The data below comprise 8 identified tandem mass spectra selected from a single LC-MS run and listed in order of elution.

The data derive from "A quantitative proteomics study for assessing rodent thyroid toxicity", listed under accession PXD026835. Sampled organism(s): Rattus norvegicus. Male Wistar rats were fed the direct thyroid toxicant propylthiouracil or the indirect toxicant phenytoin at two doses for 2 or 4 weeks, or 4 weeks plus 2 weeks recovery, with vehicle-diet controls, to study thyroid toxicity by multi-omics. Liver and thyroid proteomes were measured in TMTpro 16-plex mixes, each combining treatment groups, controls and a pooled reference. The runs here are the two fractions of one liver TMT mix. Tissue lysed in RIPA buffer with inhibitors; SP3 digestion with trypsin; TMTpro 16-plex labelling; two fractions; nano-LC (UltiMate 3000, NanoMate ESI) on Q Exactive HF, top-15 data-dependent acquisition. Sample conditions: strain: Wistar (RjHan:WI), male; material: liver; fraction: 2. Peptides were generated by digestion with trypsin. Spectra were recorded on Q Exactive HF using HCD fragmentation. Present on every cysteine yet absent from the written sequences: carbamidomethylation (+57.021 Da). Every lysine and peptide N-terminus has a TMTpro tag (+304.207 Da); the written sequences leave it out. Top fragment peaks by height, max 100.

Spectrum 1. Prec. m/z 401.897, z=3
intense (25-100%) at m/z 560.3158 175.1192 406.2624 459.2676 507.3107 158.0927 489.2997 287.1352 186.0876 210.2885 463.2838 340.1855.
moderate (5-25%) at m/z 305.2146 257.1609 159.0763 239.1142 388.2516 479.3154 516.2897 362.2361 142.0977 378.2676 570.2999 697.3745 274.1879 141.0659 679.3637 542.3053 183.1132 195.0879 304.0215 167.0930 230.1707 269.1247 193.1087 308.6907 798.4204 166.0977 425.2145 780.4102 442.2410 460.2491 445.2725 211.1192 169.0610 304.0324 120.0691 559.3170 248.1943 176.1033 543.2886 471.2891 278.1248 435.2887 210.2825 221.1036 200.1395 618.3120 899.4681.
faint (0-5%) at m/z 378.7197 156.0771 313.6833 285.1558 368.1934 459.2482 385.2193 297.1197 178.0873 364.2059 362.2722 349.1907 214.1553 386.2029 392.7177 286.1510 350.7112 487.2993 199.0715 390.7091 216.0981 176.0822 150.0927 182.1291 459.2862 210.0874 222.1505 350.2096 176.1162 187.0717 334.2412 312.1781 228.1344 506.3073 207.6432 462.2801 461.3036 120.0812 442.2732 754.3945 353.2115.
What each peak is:
* 141.0659 = int(TG-H2O)
* 158.0927 = y1-NH3
* 159.0763 = int(TG)
* 175.1192 = y1
* 186.0876 = int(GQ)
* 200.1395 = int(QV-CO)
* 211.1192 = int(TH-CO)
* 221.1036 = int(TH-H2O)
* 228.1344 = int(QV)
* 239.1142 = int(TH)
* 257.1609 = y2-NH3
* 269.1247 = int(TGQ-H2O)
* 274.1879 = y2
* 285.1558 = int(GQV)
* 287.1352 = int(TGQ)
* 305.2146 = whole tag
* 313.6833 = b3-H2O++
* 340.1855 = y6-H2O++
* 349.1907 = y6++
* 364.2059 = b4-H2O++
* 378.2676 = a1
* 385.2193 = y3-NH3
* 386.2029 = int(TGQV)
* 390.7091 = y7-H2O++
* 392.7177 = b5-H2O++
* 406.2624 = b1
* 442.2410 = y4-NH3
* 459.2676 = y4
* 479.3154 = a2
* 489.2997 = b2-H2O
* 507.3107 = b2
* 542.3053 = y5-H2O
* 543.2886 = y5-NH3
* 560.3158 = y5
* 679.3637 = y6-H2O
* 697.3745 = y6
* 780.4102 = y7-H2O
* 798.4204 = y7
Matches: {"TTHTGQVR": "almost certain, 99%"}
Bond coverage: 6 of 7; Measured neutral mass: 1202.669 Da

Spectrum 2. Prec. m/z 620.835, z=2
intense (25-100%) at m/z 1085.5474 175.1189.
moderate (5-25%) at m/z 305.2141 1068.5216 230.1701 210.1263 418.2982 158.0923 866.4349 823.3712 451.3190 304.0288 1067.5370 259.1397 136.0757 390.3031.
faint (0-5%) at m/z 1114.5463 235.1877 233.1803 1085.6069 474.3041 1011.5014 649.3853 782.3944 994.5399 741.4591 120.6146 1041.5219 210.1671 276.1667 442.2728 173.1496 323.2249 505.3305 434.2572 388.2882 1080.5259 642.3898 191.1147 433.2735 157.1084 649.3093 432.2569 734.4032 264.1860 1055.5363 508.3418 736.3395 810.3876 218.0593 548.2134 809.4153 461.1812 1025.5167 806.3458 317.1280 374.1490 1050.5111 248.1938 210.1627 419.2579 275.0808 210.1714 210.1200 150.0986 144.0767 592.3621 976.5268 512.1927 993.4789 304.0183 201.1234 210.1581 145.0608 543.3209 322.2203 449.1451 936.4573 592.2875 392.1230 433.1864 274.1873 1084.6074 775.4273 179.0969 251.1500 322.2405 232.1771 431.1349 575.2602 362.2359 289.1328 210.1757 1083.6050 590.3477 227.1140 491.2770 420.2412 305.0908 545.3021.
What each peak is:
* 157.1084 = y1-H2O
* 158.0923 = y1-NH3
* 175.1189 = y1
* 259.1397 = y2-NH3
* 275.0808 = int(GCG)
* 276.1667 = y2
* 305.0908 = int(SGC)
* 305.2141 = whole tag
* 317.1280 = int(CGV)
* 374.1490 = int(GCGV)
* 390.3031 = a1
* 392.1230 = int(SSGC)
* 418.2982 = b1
* 432.2569 = y4
* 505.3305 = b2
* 575.2602 = y5-NH3
* 592.2875 = y5
* 592.3621 = b3
* 649.3093 = y6
* 649.3853 = b4
* 736.3395 = y7
* 806.3458 = y8-NH3
* 809.4153 = b5
* 823.3712 = y8
* 866.4349 = b6
Matches: {"ISSGCGVTR": "almost certain, 99%"}
Bond coverage: 8 of 8; Measured neutral mass: 1239.655 Da

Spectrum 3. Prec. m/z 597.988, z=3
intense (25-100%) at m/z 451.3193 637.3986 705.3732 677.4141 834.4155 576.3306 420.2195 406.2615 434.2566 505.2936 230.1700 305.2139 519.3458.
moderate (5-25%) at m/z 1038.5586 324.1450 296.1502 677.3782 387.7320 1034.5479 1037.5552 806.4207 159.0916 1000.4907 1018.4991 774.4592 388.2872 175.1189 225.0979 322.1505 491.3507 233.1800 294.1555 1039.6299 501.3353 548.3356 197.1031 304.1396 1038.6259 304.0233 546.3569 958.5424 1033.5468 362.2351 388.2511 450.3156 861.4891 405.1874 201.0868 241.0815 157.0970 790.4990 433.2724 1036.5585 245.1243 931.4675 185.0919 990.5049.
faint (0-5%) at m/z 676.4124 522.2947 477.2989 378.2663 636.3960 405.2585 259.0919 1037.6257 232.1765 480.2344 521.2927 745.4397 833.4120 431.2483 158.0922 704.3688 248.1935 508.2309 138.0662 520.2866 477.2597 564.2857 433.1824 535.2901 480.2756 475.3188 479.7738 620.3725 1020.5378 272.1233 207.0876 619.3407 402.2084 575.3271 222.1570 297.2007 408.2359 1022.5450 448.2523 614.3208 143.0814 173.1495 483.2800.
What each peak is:
* 143.0814 = int(AA)
* 157.0970 = int(PS-CO)
* 159.0916 = W immonium
* 185.0919 = int(PS)
* 197.1031 = int(SH-CO)
* 201.0868 = int(AE)
* 207.0876 = int(SH-H2O)
* 225.0979 = int(SH)
* 241.0815 = int(EE-H2O)
* 259.0919 = int(EE)
* 272.1233 = int(AAE)
* 296.1502 = int(HW-CO)
* 304.1396 = int(PSH-H2O)
* 305.2139 = whole tag
* 322.1505 = int(PSH)
* 324.1450 = int(HW)
* 387.7320 = y3++
* 406.2615 = a1
* 431.2483 = y4++
* 434.2566 = b1
* 451.3193 = y1
* 477.2989 = a2
* 479.7738 = y5++
* 480.2756 = y5++ isotope
* 505.2936 = b2
* 508.2309 = int(PSHW)
* 535.2901 = y6-H2O++
* 548.3356 = a3
* 576.3306 = b3
* 620.3725 = y2-NH3
* 637.3986 = y2
* 677.3782 = a4
* 705.3732 = b4
* 774.4592 = y3
* 806.4207 = a5
* 834.4155 = b5
* 861.4891 = y4
* 931.4675 = b6
* 958.5424 = y5
* 990.5049 = a7
* 1000.4907 = b7-H2O
* 1018.4991 = b7
Matches: {"EAAEEPSHWK": "almost certain, 99%"}
Bond coverage: 9 of 9; Measured neutral mass: 1790.942 Da

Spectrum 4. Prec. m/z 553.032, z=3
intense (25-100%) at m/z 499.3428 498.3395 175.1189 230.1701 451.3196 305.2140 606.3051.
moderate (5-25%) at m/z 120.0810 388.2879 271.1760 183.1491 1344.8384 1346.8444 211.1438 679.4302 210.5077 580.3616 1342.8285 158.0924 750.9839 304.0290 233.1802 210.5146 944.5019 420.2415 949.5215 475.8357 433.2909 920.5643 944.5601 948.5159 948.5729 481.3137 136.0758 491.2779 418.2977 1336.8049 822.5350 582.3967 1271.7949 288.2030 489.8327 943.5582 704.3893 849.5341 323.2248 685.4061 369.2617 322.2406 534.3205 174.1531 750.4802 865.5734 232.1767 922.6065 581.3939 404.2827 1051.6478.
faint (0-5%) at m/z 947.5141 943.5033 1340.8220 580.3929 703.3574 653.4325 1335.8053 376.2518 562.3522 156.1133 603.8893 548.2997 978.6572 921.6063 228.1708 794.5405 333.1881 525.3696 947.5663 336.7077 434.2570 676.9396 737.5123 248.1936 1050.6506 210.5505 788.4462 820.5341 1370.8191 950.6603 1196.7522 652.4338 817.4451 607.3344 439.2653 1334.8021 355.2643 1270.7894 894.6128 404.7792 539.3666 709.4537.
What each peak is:
* 305.2140 = whole tag
* 369.2617 = b1++
* 404.7792 = b2++
* 433.2909 = b3++
* 451.3196 = y1
* 489.8327 = b4++
* 539.3666 = b5++
* 562.3522 = y2-H2O
* 580.3616 = y2
* 603.8893 = b6++
* 679.4302 = y3
* 737.5123 = b1
* 849.5341 = y5
* 865.5734 = b3
* 920.5643 = y6
* 950.6603 = a4
* 978.6572 = b4
Matches: {"KAGLVEK": "highly likely, 90%"}
Bond coverage: 6 of 6; Measured neutral mass: 1656.074 Da

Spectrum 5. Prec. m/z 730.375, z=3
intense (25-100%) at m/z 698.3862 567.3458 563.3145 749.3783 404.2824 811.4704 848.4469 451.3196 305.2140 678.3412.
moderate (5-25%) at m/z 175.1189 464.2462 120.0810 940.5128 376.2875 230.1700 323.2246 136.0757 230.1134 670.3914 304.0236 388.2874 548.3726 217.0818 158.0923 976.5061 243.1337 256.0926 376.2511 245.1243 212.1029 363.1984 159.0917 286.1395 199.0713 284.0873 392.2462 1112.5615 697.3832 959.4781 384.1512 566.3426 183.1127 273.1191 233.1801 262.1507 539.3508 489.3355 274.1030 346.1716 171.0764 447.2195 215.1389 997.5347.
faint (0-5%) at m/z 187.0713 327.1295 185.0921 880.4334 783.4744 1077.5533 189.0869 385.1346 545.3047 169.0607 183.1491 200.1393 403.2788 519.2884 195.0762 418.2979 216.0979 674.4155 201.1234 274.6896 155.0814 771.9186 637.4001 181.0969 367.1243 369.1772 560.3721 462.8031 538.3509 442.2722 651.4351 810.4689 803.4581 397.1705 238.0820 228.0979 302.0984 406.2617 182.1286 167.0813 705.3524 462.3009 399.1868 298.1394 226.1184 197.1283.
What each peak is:
* 136.0757 = Y immonium
* 158.0923 = y1-NH3
* 169.0607 = int(EG-H2O)
* 171.0764 = int(TS-H2O)
* 175.1189 = y1
* 183.1127 = int(VT-H2O)
* 187.0713 = int(EG)
* 189.0869 = int(TS)
* 199.0713 = int(DT-H2O)
* 201.1234 = int(VT)
* 212.1029 = int(TQ-H2O)
* 215.1389 = int(LE-CO)
* 217.0818 = int(DT)
* 230.1134 = int(TQ)
* 243.1337 = int(LE)
* 245.1243 = y2-NH3
* 256.0926 = int(GDT-H2O)
* 262.1507 = y2
* 274.1030 = int(GDT)
* 284.0873 = int(EGD-H2O)
* 286.1395 = int(VAD)
* 302.0984 = int(EGD)
* 305.2140 = whole tag
* 346.1716 = y3-NH3
* 363.1984 = y3
* 376.2875 = a1
* 404.2824 = b1
* 447.2195 = y4-NH3
* 464.2462 = y4
* 539.3508 = a2
* 545.3047 = y5-H2O
* 563.3145 = y5
* 567.3458 = b2
* 670.3914 = a3
* 678.3412 = y6
* 698.3862 = b3
* 749.3783 = y7
* 783.4744 = a4
* 811.4704 = b4
* 848.4469 = y8
* 940.5128 = b5
* 959.4781 = y9-NH3
* 976.5061 = y9
* 997.5347 = b6
* 1077.5533 = y10
* 1112.5615 = b7
Matches: {"VYMLEGDTQVADVTTSR": "almost certain, 99%"}
Bond coverage: 16 of 16; Measured neutral mass: 2188.103 Da

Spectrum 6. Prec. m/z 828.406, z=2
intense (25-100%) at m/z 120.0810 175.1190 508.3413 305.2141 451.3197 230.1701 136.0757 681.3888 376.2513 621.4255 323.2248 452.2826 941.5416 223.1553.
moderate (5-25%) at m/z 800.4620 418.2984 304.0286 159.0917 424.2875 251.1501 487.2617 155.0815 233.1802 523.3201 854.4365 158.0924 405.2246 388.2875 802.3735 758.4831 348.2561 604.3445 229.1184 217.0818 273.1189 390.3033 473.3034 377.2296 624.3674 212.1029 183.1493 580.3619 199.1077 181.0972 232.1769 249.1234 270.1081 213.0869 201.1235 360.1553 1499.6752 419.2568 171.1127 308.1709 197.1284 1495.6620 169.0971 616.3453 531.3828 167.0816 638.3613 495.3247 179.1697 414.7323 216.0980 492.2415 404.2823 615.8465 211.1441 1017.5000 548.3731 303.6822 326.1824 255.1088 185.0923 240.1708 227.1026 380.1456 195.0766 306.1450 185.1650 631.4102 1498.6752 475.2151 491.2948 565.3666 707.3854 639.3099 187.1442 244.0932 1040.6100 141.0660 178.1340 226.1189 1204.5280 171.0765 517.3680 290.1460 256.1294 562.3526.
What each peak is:
* 120.0810 = F immonium
* 136.0757 = Y immonium
* 158.0924 = y1-NH3
* 159.0917 = W immonium
* 175.1190 = y1
* 273.1189 = y2-NH3
* 290.1460 = y2
* 305.2141 = whole tag
* 380.1456 = int(SEY)
* 424.2875 = a1
* 452.2826 = b1
* 475.2151 = y4-NH3
* 492.2415 = y4
* 638.3613 = b2
* 639.3099 = y5
* 707.3854 = b3-H2O
* 802.3735 = y6
* 854.4365 = b4
* 1017.5000 = b5
* 1204.5280 = y9
Matches: {"FWSEYFTTDR": "almost certain, 99%"}
Bond coverage: 7 of 9; Measured neutral mass: 1654.797 Da

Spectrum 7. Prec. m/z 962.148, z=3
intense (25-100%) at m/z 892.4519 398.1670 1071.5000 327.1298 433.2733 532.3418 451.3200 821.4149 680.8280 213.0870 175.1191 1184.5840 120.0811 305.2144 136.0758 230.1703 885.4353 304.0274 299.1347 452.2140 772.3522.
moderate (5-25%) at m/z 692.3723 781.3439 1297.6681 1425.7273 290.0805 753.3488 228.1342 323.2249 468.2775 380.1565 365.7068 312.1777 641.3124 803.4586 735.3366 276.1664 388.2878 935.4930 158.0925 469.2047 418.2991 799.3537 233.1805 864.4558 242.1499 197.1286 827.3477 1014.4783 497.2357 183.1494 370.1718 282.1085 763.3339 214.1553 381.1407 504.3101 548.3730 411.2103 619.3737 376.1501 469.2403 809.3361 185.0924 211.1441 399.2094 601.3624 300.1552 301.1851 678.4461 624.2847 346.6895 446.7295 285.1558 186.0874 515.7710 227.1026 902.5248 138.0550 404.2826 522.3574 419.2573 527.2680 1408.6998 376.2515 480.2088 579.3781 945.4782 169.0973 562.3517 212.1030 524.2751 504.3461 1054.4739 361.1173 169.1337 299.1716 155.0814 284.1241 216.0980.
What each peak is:
* 158.0925 = y1-NH3
* 175.1191 = y1
* 284.1241 = int(APD)
* 285.1558 = int(NAV)
* 299.1716 = int(AVQ)
* 300.1552 = int(LGE)
* 305.2144 = whole tag
* 312.1777 = y2
* 327.1298 = int(PDN)
* 361.1173 = int(CEA)
* 398.1670 = int(APDN)
* 399.2094 = y3
* 433.2733 = b1
* 497.2357 = int(PDNAV)
* 504.3461 = a2
* 527.2680 = y4
* 532.3418 = b2
* 624.2847 = y5-NH3
* 641.3124 = y5
* 692.3723 = b3
* 772.3522 = y6
* 821.4149 = b4
* 864.4558 = a5
* 885.4353 = y7
* 892.4519 = b5
* 945.4782 = b6-H2O
* 1014.4783 = y8
* 1054.4739 = y9-NH3
* 1071.5000 = y9
* 1184.5840 = y10
* 1297.6681 = y11
* 1408.6998 = y12-NH3
* 1425.7273 = y12
Matches: {"QVCEAAPDNAVQLLGELMNQSHR": "almost certain, 99%"}
Bond coverage: 17 of 22; Measured neutral mass: 2883.422 Da

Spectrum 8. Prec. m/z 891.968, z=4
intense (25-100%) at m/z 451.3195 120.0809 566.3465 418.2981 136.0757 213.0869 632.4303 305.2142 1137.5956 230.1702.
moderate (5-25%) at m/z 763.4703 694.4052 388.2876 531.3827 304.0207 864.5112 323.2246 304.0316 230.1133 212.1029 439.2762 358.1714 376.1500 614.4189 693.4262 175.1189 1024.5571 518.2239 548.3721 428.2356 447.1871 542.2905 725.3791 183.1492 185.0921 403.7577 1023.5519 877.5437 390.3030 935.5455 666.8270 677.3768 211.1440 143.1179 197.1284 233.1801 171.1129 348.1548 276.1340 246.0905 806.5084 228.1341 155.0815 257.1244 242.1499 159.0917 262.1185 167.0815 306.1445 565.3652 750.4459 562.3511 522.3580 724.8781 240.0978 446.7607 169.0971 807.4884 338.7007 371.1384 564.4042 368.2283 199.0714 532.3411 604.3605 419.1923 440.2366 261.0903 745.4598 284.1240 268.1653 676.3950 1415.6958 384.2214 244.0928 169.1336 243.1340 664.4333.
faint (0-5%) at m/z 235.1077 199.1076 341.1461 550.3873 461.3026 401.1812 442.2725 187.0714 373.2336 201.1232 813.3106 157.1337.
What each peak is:
* 120.0809 = F immonium
* 136.0757 = Y immonium
* 143.1179 = int(GL-CO)
* 171.1129 = int(GL)
* 185.0921 = int(PD-CO)
* 212.1029 = int(NP)
* 213.0869 = int(PD)
* 228.1341 = int(LN)
* 230.1133 = int(TQ)
* 235.1077 = int(YA)
* 242.1499 = int(LQ)
* 244.0928 = int(QD)
* 246.0905 = int(MN)
* 257.1244 = int(QQ)
* 261.0903 = int(ME)
* 262.1185 = int(NF)
* 276.1340 = int(FAG)
* 305.2142 = whole tag
* 306.1445 = int(YAA)
* 338.7007 = y3-H2O++
* 358.1714 = int(TQQ)
* 376.1500 = int(PDY)
* 390.3030 = a1
* 418.2981 = b1
* 447.1871 = int(PDYA)
* 451.3195 = y1
* 518.2239 = int(PDYAA)
* 531.3827 = b2
* 566.3465 = y2
* 614.4189 = b3-H2O
* 632.4303 = b3
* 676.3950 = y3-H2O
* 677.3768 = y3-NH3
* 694.4052 = y3
* 745.4598 = b4-H2O
* 763.4703 = b4
* 807.4884 = y4
* 864.5112 = y5
* 935.5455 = y6
* 1023.5519 = b6
* 1137.5956 = b7
Matches: {"LLTMEMNPDYAAITQQMLNFAGLQDK": "highly likely, 90%"}
Bond coverage: 12 of 25; Measured neutral mass: 3563.843 Da